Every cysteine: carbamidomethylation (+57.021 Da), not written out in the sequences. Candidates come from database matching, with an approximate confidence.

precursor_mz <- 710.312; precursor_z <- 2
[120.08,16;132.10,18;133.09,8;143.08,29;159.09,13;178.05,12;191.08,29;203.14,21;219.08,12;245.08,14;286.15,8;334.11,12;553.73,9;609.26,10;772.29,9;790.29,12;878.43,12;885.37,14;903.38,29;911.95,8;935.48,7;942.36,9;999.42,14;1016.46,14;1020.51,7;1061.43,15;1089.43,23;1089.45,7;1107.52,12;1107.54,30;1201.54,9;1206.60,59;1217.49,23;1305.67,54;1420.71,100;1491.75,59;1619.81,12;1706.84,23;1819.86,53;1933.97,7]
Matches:
1) SMDELNHDFQAL: 0.99
Modified residues: none
Formula: C60H90N16O22S
Monoisotopic mass: 1418.6136 Da
Explained intensity: 21%
Bonds covered: 6 of 11
Protein: Pumilio homolog 1 (PUM1, Q14671)
Position in protein: 124-135
Precursor neutral mass: 1418.609 Da
Termini: one end was not made by the enzyme
Order taken from the database: S1-M2, E4-D8
What each peak is:
[120.08,16 = immonium F;132.10,18 = y1;133.09,8 = ?;143.08,29 = ?;159.09,13 = ?;178.05,12 = ?;191.08,29 = a2;203.14,21 = y2;219.08,12 = b2;245.08,14 = ?;286.15,8 = ?;334.11,12 = b3;553.73,9 = ?;609.26,10 = ?;772.29,9 = ?;790.29,12 = ?;878.43,12 = ?;885.37,14 = ?;903.38,29 = ?;911.95,8 = ?;935.48,7 = ?;942.36,9 = b8;999.42,14 = ?;1016.46,14 = ?;1020.51,7 = ?;1061.43,15 = a9;1089.43,23 = b9;1089.45,7 = ?;1107.52,12 = ?;1107.54,30 = ?;1201.54,9 = ?;1206.60,59 = ?;1217.49,23 = b10;1305.67,54 = ?;1420.71,100 = ?;1491.75,59 = ?;1619.81,12 = ?;1706.84,23 = ?;1819.86,53 = ?;1933.97,7 = ?]

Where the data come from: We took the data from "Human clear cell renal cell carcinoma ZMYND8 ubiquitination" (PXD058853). Organism(s): Homo sapiens. Recorded for this sample: strain: HEK293T; material: cell lysate immunoprecipitate; genotype: overexpression of tagged ZMYND8, ubiquitin and SPOP. Proteins were digested with trypsin. Spectra were acquired on LTQ Orbitrap Elite. The peak lists were processed by MaxQuant, which moves fragments of known charge to their 1+ m/z.